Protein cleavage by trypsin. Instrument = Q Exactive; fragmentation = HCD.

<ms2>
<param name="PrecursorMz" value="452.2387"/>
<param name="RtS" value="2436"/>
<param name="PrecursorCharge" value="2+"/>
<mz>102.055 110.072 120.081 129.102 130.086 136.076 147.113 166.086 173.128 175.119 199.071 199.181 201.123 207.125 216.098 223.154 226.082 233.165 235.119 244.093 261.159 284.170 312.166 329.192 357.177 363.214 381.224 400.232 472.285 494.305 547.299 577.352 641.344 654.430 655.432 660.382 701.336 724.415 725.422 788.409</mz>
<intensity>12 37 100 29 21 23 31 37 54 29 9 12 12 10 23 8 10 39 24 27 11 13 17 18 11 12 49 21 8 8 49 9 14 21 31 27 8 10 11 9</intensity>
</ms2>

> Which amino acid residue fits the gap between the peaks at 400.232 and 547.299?
The observed gap, 147.067, agrees with the residue mass of phenylalanine (F), 147.068.

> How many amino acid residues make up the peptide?
The peptide has 8 residues.

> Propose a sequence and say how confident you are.
1. NELFAPGR - 0.99

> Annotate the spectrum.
{"120.08": "imm F", "547.30": "y5", "175.12": "y1", "660.38": "y6", "244.09": "b2", "216.10": "a2", "400.23": "y4", "329.19": "y3", "312.17": "y3-17", "102.06": "imm E", "357.18": "b3", "226.08": "b2-18"}

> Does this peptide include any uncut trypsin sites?
The peptide contains none.

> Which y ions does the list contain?
y1, y3, y4, y5 and y6.

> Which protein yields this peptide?
Beag (beag, Q9VHH8), residues 250 to 257.

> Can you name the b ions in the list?
b2 and b3.